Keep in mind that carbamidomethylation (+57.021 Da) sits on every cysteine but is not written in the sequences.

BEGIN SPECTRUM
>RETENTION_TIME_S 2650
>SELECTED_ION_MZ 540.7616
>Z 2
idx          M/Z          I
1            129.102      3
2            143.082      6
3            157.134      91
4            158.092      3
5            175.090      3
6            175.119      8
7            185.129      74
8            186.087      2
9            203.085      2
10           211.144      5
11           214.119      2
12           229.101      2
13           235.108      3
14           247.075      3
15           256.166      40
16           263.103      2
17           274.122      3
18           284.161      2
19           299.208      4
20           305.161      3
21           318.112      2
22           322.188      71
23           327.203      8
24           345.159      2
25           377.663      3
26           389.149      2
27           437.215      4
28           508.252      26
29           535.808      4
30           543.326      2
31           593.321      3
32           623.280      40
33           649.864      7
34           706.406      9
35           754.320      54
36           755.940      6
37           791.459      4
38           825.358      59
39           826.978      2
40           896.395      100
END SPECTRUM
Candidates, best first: {"ALAAMDADFR": 0.99}
Modifications: none | Formula: C46H73N13O15S | Monoisotopic mass: 1079.5070 Da | Precursor mass error: +1.5 ppm | Intensity explained: 92% | Bond coverage: 8 of 9 | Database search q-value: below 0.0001 | Protein match: Small ribosomal subunit protein uS9 (rpsI, A0AA86AQJ7) | Residues: 86-95 | Species: Sulfurospirillum multivorans | Order not shown by the fragments: A1-L2
Fragment annotation: 175.119 y(1) | 322.188 y(2) | 437.215 y(3) | 508.252 y(4) | 623.280 y(5) | 754.320 y(6) | 377.663 y(6)++ | 825.358 y(7) | 896.395 y(8) | 185.129 b(2) | 256.166 b(3) | 327.203 b(4) | 158.092 y(1)-NH3 | 305.161 y(2)-NH3 | 157.134 a(2) | 299.208 a(4) | 143.082 internal AA | 175.090 internal AM-CO | 203.085 internal AM | 235.108 internal DF-CO | 247.075 internal MD | 263.103 internal DF | 274.122 internal AAM | 318.112 internal AMD | 389.149 internal AAMD

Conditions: Species in the dataset: Sulfurospirillum multivorans and Sulfurospirillum cavolei NBRC 109482. Experimental condition: material: cells; extract: crude extract, short SDS gel cleanup. The protein sample was treated with trypsin for digestion. Fragmentation: HCD; instrument: Orbitrap Fusion.